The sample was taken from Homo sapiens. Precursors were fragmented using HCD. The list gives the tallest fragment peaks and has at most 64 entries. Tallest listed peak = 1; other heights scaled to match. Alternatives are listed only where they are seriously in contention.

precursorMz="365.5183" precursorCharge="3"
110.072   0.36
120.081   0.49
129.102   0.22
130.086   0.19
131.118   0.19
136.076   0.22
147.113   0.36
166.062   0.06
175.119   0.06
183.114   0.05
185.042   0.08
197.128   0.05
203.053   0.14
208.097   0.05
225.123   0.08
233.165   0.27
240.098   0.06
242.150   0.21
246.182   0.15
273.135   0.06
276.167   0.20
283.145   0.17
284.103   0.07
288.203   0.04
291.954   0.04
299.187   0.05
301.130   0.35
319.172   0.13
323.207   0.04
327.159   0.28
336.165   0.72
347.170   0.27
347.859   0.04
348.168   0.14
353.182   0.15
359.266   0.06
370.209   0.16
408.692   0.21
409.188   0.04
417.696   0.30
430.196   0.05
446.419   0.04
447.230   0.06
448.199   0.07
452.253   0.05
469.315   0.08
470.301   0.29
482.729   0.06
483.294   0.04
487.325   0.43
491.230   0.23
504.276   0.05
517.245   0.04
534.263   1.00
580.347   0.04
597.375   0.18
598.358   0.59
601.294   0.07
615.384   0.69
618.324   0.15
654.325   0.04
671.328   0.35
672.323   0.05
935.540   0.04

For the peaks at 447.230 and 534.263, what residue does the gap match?
The gap equals 87.033 and corresponds to serine (S), which has a residue mass of 87.032.

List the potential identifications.
- LFYHSQSGR: 0.99

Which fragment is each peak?
- 110.072: imm H
- 120.081: imm F
- 136.076: imm Y
- 175.119: y1
- 233.165: a2
- 273.135: internal YH-CO
- 301.130: internal YH
- 319.172: y3
- 327.159: y6-H2O++
- 336.165: y6++
- 408.692: y7-H2O++
- 417.696: y7++
- 447.230: y4
- 448.199: internal FYH
- 491.230: y8++
- 534.263: y5
- 671.328: y6